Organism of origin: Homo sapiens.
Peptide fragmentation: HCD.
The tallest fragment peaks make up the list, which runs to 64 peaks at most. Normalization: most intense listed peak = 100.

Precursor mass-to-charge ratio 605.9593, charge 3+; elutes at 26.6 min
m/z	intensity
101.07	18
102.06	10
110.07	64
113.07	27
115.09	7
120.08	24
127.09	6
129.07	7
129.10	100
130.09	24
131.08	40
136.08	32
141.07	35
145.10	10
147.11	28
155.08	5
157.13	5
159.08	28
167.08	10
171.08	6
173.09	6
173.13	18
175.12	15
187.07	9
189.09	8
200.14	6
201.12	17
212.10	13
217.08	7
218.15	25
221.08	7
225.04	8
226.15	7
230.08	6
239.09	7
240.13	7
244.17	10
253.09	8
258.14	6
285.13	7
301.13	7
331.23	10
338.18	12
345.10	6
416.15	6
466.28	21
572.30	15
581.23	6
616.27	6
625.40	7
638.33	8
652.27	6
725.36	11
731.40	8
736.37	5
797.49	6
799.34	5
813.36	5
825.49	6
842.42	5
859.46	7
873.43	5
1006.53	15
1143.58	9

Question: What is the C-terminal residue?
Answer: Lysine, symbol K.

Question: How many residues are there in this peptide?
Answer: The peptide has 17 residues.

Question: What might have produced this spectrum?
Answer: GTADDNVHFQNSAQIAK (0.99)

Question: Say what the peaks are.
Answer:
* 101.07 = imm Q
* 110.07 = imm H
* 120.08 = imm F
* 129.10 = y1-H2O
* 130.09 = y1-NH3
* 131.08 = a2
* 141.07 = b2-H2O
* 145.10 = internal-TA-CO
* 147.11 = y1
* 155.08 = internal-TA-H2O
* 159.08 = b2
* 173.09 = internal-TA
* 187.07 = internal-AD
* 200.14 = y2-H2O
* 201.12 = y2-NH3
* 212.10 = b3-H2O
* 218.15 = y2
* 230.08 = internal-DN
* 285.13 = internal-HF
* 331.23 = y3
* 345.10 = internal-DDN
* 572.30 = y10^2
* 731.40 = y7
* 736.37 = y13^2
* 859.46 = y8
* 1006.53 = y9
* 1143.58 = y10

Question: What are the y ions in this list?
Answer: y1, y2, y3, y7, y8, y9, y10 and y13.